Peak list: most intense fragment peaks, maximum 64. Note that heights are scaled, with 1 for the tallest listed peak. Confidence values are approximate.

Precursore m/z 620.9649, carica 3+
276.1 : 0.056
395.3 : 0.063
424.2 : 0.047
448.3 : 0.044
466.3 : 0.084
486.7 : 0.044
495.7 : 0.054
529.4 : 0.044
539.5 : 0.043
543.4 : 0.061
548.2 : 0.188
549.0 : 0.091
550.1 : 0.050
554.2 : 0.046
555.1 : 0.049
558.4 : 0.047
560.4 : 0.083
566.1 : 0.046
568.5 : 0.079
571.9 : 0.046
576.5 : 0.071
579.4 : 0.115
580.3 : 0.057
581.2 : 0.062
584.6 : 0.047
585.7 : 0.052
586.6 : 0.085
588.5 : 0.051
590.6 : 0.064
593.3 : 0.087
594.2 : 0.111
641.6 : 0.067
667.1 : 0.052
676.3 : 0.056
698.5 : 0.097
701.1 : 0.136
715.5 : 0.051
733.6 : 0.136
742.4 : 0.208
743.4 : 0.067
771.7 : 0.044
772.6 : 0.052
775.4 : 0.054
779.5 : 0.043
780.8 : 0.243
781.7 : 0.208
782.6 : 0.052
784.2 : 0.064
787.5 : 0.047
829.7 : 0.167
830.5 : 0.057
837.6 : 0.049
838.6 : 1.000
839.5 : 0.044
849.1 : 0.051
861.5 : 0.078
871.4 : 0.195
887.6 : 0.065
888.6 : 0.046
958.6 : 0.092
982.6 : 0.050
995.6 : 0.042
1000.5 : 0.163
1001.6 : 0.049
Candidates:
  LMMGDQGKEEYIATFK 0.90
Chemical formula: C82H129N19O26S2; Monoisotopic mass: 1859.8798 Da; Error: -3.7 ppm; Intensity explained: 28%; Bond coverage: 8 of 15; Protein's organism: Rattus norvegicus; Neutral mass: 1859.873 Da; Order not shown by the fragments: L1-D5, G7-K8, T14-K16
Fragment assignments: 395.3 is y(3), 448.3 is y(4)-H2O, 466.3 is y(4), 548.2 is b(5), 549.0 is b(5) 13C, 560.4 is b(10) 2+, 579.4 is y(5), 580.3 is y(5) 13C, 593.3 is y(10) 2+, 676.3 is b(6), 698.5 is b(12) 2+, 742.4 is y(6), 861.5 is b(8), 871.4 is y(7), 1000.5 is y(8), 1001.6 is y(8) 13C

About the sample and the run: Organisms in this study: Mus musculus and Rattus norvegicus. Conditions of this sample: material: brain membrane fraction; treatment: affinity purification with anti-NRX1-3; method: Orbitrap Elite, CID top10. The protease used was trypsin. How were the ions fragmented? By CID. Fragment masses are of low resolution, good to about 0.5 m/z.